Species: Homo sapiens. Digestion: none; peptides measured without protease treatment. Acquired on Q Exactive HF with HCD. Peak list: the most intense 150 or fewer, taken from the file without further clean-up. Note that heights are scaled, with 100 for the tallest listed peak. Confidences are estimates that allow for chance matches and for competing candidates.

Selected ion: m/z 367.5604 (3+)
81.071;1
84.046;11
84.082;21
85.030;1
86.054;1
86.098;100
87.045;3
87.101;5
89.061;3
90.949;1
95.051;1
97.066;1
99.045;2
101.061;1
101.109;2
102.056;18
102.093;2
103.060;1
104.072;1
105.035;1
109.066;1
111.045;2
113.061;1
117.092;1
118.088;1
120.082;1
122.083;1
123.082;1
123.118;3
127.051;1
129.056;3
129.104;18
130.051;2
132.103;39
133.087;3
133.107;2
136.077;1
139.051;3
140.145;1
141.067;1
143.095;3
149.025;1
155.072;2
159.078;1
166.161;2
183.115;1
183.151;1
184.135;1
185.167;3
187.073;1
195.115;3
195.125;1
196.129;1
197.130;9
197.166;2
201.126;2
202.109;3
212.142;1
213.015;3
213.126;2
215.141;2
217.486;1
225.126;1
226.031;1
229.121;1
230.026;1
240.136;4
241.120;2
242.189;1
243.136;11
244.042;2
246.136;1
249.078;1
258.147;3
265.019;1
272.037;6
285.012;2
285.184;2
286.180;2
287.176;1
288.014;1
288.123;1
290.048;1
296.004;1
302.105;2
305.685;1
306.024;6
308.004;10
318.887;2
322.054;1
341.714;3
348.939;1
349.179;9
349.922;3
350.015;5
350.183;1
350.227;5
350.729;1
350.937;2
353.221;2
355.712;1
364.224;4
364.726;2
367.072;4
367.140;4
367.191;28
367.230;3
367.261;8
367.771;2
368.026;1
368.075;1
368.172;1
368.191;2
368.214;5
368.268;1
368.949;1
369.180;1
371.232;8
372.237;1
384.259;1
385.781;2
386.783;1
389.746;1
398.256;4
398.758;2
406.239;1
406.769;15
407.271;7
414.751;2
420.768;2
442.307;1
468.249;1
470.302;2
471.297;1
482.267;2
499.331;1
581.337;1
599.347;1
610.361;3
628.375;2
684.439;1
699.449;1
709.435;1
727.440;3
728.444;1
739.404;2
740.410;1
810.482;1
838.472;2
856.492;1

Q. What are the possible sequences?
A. KEIKEVIEL (near certain)

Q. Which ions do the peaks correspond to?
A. 84.046 (imm(E-H2O)), 84.082 (imm(K-NH3)), 86.098 (imm(L/I)), 87.101 (imm(L/I) 13C), 101.109 (a1), 102.056 (imm(E)), 103.060 (imm(E) 13C), 132.103 (y1), 133.107 (y1 13C), 201.126 (int(EV-CO)), 229.121 (int(EV)), 240.136 (b2-H2O), 241.120 (b2-NH3), 242.189 (int(IK)), 243.136 (y2-H2O), 258.147 (b2), 305.685 (b5-H2O²⁺), 353.221 (b3-H2O), 355.712 (b6-NH3²⁺), 364.224 (b6²⁺), 364.726 (b6²⁺ 13C), 371.232 (b3), 372.237 (b3 13C), 420.768 (b7²⁺), 470.302 (int(IKEV)), 471.297 (int(IKEV) 13C), 499.331 (b4), 610.361 (b5-H2O), 628.375 (b5), 699.449 (a6), 709.435 (b6-H2O), 727.440 (b6), 728.444 (b6 13C)

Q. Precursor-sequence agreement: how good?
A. Theory gives m/z 367.5569; the error is then +9.5 ppm.

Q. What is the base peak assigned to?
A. m/z 86.098 is identified as imm(L/I), representing the immonium ion of leucine or isoleucine.